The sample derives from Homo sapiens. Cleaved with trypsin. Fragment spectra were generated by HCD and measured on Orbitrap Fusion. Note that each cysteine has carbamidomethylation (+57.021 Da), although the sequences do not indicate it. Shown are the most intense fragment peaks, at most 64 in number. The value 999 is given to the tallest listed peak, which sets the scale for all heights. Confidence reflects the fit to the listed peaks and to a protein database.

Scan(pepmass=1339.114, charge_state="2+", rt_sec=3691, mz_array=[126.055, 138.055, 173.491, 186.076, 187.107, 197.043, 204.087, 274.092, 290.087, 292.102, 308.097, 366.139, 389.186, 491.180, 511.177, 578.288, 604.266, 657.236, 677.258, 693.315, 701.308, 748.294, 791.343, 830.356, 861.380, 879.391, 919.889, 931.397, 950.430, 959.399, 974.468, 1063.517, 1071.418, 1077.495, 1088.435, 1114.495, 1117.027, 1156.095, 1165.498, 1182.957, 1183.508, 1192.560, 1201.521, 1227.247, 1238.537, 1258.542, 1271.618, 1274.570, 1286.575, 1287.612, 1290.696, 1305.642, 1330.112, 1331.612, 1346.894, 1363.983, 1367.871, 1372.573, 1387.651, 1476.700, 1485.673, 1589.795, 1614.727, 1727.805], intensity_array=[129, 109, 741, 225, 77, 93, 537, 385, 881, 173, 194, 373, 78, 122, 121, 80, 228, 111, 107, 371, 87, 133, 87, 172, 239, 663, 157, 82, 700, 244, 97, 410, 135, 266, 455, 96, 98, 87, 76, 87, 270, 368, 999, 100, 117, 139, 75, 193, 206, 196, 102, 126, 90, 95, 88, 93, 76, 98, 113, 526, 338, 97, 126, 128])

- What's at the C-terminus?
  Alanine, written A.

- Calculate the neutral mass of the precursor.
  The neutral mass is 2676.213 Da, from (m/z − 1.00728) × 2.

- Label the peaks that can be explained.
  578.288 -> y5; 693.315 -> y6 +D; 879.391 -> y7 +W; 950.430 -> y8 +A; 1063.517 -> y9 +L; 1192.560 -> y10 +E; 1305.642 -> y11 +L; 1476.700 -> y13 +GN; 1589.795 -> y14 +I; 701.308 -> b6; 830.356 -> b7 +E; 959.399 -> b8 +E; 1088.435 -> b9 +E; 1201.521 -> b10 +I; 1258.542 -> b11 +G; 1372.573 -> b12 +N; 1485.673 -> b13 +L; 1614.727 -> b14 +E; 1727.805 -> b15 +L; 861.380 -> y7-H2O; 1071.418 -> b9-NH3; 1183.508 -> b10-H2O; 931.397 -> a8; 1330.112 -> precursor-H2O(2+); 491.180 -> internal DM(+15.99)LD

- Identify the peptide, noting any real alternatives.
  SLQENEEEEIGNLELAWDM(+15.99)LDLA
Match confidence: high

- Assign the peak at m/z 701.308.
  The signal at m/z 701.308 corresponds to b6, namely the first 6 residues (SLQENE), charge 1+.